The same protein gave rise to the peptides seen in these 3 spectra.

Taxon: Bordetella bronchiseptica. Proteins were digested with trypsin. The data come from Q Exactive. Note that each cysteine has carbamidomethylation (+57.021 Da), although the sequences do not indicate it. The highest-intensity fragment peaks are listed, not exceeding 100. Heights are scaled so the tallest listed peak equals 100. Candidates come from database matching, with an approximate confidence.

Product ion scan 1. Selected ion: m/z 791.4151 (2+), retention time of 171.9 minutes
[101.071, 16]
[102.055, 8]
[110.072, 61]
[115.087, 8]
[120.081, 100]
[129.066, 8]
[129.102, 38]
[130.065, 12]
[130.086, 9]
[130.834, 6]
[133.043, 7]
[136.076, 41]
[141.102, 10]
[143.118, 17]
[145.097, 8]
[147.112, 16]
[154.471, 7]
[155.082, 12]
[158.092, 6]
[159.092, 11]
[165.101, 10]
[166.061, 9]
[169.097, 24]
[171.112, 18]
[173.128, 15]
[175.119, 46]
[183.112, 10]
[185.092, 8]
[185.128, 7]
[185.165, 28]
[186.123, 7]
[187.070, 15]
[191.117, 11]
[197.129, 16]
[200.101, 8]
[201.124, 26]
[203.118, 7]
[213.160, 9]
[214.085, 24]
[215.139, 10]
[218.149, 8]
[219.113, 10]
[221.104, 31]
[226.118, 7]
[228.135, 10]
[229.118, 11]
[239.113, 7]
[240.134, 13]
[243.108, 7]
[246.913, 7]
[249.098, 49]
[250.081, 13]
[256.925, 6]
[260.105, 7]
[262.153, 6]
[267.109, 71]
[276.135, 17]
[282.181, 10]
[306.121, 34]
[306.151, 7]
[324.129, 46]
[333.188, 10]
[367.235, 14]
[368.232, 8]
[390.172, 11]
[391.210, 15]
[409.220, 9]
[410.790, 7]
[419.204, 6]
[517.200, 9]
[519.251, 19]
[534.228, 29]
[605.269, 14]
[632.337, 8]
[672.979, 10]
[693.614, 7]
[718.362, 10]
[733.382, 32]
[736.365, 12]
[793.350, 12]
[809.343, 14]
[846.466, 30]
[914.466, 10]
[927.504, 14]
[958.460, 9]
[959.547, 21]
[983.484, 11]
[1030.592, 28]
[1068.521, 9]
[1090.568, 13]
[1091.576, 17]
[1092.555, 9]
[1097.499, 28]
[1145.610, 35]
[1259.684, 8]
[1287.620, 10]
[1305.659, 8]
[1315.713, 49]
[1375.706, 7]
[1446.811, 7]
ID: EHGIDALITLGEASR
Estimated probability: 99%
Fragment assignments:
102.055  a1+
110.072  H immonium
158.092  y1-NH3+
175.119  y1+
239.113  a2+
249.098  b2-H2O+
262.153  y2+
267.109  b2+
306.121  b3-H2O+
324.129  b3+
333.188  y3+
419.204  b4-H2O+
519.251  y5+
534.228  b5-H2O+
605.269  b6-H2O+
632.337  y6+
718.362  b7-H2O+
733.382  y7+
736.365  b7+
846.466  y8+
959.547  y9+
1030.592  y10+
1145.610  y11+
1315.713  y13+

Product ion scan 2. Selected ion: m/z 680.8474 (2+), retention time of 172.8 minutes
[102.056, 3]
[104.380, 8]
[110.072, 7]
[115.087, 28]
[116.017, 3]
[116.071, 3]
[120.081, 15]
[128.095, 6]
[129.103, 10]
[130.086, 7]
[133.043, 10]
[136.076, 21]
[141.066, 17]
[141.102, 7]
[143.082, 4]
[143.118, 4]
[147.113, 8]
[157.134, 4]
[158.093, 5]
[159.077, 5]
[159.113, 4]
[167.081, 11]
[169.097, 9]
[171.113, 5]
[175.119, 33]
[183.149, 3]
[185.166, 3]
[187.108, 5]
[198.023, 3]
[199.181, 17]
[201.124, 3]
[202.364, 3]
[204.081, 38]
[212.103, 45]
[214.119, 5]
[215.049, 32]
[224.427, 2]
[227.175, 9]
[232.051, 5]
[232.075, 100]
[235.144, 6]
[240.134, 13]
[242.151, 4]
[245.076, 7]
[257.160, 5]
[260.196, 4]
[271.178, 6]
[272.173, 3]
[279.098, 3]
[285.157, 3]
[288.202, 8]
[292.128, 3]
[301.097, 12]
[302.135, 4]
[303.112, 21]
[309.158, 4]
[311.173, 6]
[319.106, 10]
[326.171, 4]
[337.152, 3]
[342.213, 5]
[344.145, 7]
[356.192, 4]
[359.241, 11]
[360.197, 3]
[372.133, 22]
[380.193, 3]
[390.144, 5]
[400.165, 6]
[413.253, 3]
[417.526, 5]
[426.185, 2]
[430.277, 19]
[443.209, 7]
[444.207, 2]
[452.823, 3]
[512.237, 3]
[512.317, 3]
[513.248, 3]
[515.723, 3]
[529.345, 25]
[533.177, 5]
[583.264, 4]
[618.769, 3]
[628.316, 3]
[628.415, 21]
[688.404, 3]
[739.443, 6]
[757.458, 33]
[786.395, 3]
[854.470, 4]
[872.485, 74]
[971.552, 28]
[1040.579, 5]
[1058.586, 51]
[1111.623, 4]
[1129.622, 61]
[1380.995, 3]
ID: ACASVDEVVAALR
Estimated probability: 99%
Fragment assignments:
102.056  E immonium
115.087  int. AA-CO
133.043  C(cam) immonium
141.066  int. AS-H2O
143.082  int. AA
143.118  int. VA-CO
158.093  y1-NH3+
159.077  int. AS
159.113  int. SV-CO
169.097  int. SV-H2O
171.113  int. VA
175.119  y1+
187.108  int. SV
204.081  a2+
232.075  b2+
242.151  int. VAA
245.076  int. DE
271.178  y2-NH3+
288.202  y2+
301.097  int. CAS-H2O
302.135  int. SVD
303.112  b3+
319.106  int. CAS
342.213  y3-NH3+
344.145  int. VDE
359.241  y3+
372.133  b4-H2O+
390.144  b4+
413.253  y4-NH3+
430.277  y4+
512.317  y5-NH3+
529.345  y5+
628.415  y6+
739.443  y7-H2O+
757.458  y7+
854.470  y8-H2O+
872.485  y8+
971.552  y9+
1040.579  y10-H2O+
1058.586  y10+
1129.622  y11+

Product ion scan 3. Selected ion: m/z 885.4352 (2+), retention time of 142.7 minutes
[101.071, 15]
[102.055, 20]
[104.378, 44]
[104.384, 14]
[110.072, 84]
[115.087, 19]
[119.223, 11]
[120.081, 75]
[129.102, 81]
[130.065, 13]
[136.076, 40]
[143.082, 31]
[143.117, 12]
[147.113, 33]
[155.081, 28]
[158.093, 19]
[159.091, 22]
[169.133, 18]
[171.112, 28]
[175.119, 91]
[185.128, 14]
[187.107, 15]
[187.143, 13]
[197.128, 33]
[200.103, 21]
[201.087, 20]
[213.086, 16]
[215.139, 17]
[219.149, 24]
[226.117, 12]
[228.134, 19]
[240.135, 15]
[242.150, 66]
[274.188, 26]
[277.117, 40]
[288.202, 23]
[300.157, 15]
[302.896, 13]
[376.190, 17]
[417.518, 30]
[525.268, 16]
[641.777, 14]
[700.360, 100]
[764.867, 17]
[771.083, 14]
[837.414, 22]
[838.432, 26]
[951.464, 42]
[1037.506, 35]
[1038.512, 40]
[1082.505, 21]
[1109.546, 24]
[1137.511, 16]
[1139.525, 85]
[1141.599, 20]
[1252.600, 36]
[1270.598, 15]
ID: AAVFELGMNHPGEIER
Estimated probability: 99%
Fragment assignments:
102.055  E immonium
110.072  H immonium
115.087  a2+
120.081  F immonium
143.082  b2+
143.117  int. AV-CO
155.081  int. PG
158.093  y1-NH3+
171.112  int. AV
175.119  y1+
242.150  b3+
277.117  int. FE
300.157  int. ELG
700.360  y6+
764.867  y13++
837.414  y7+
951.464  y8+
1082.505  y9+
1139.525  y10+
1252.600  y11+

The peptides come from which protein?
Multifunctional fusion protein (murE, A0ABR4R9Y4).

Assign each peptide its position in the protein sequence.
AAVFELGMNHPGEIER (641-656), EHGIDALITLGEASR (867-881), ACASVDEVVAALR (893-905).

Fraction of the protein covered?
A total of 44 of 945 residues (5%).